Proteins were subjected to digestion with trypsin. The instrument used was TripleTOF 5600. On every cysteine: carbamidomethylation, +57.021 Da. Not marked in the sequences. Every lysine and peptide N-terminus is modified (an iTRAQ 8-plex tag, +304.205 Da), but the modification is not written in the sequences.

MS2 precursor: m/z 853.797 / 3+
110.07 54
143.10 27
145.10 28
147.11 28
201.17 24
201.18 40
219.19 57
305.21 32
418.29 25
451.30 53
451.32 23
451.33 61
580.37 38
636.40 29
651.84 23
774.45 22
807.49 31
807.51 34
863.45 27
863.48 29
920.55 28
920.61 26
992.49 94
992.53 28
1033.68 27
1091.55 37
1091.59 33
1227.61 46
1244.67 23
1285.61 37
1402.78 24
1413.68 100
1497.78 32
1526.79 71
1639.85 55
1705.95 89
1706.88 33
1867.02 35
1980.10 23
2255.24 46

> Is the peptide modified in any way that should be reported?
None to report.

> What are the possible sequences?
SENLDEVHGQLLINIEK, probability 99%

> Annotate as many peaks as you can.
b10+: 1413.68
b6+: 992.49
b11+: 1526.79
b12+: 1639.85
H immonium: 110.07
y2+: 580.37
b7+: 1091.55
b9+: 1285.61
whole tag: 305.21
y4+: 807.49
b5+: 863.45
b15+: 1980.10
y1+: 451.32

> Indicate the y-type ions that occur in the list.
y1, y2 and y4.

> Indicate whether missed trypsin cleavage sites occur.
Zero.

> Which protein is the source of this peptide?
Uncharacterized protein (Ahy_A01g000080, A0A445EJD7), residues 15 to 31.

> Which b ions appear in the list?
b5, b6, b7, b9, b10, b11, b12 and b15.